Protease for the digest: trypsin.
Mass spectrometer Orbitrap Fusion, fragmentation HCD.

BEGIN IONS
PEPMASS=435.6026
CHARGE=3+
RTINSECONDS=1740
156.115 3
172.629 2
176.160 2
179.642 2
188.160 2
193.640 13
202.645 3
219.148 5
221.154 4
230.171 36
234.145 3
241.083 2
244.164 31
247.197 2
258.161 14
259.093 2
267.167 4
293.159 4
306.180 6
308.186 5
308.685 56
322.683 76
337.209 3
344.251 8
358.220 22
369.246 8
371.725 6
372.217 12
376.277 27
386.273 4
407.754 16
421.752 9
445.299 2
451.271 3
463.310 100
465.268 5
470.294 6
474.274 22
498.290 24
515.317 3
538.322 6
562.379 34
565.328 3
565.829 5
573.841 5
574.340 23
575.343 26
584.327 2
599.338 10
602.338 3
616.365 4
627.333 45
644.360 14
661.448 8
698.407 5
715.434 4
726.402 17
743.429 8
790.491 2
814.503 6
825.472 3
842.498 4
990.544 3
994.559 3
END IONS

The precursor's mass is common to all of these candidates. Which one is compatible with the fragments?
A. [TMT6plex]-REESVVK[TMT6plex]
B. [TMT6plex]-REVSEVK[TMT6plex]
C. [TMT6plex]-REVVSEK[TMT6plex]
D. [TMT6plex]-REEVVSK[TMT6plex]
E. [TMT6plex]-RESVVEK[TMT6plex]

Answer: D

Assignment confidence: confident
What each peak is: 193.640 b1++, 221.154 y4+++, 230.171 tag ion, 241.083 int. EE-H2O, 258.161 b2++, 259.093 int. EE, 322.683 b3++, 372.217 b4++, 376.277 y1+, 386.273 b1+, 421.752 b5++, 445.299 y2-H2O+, 463.310 y2+, 465.268 b6++, 498.290 b2-NH3+, 515.317 b2+, 562.379 y3+, 616.365 a3+, 627.333 b3-NH3+, 644.360 b3+, 661.448 y4+, 715.434 a4+, 726.402 b4-NH3+, 743.429 b4+, 790.491 y5+, 814.503 a5+, 825.472 b5-NH3+, 842.498 b5+